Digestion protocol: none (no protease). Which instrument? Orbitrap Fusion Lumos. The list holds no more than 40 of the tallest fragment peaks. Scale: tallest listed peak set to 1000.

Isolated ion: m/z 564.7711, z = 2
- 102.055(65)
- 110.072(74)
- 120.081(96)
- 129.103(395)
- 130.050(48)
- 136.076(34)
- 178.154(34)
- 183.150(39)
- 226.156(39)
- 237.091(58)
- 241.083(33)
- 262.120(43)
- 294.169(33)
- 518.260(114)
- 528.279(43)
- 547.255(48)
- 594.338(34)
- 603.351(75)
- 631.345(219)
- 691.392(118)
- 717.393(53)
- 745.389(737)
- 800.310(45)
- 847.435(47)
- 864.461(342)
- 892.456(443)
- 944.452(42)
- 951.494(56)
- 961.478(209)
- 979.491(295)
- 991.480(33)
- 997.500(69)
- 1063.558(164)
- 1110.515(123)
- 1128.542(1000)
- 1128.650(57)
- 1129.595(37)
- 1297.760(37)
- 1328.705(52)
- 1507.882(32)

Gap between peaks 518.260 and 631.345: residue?
The difference is 113.085, which corresponds to leucine or isoleucine (L/I), residue mass 113.084.

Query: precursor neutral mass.
1127.528 Da, from (m/z − 1.00728) × 2.

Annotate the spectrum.
m/z 1128.542: p
m/z 745.389: b6
m/z 892.456: b7
m/z 864.461: a7
m/z 979.491: b8
m/z 631.345: b5
m/z 961.478: b8-H2O
m/z 518.260: b4
m/z 120.081: immonium F
m/z 603.351: a5
m/z 110.072: immonium H
m/z 237.091: y2
m/z 951.494: a8
m/z 717.393: a6
m/z 262.120: internal NF
m/z 294.169: b2
m/z 991.480: y8

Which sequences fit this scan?
HRSHLNFSM, 0.99

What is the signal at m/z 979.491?
At m/z 979.491: b8, corresponding to the first 8 residues (HRSHLNFS), charge 1+.

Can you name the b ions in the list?
b2, b4, b5, b6, b7 and b8.

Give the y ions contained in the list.
y2 and y8.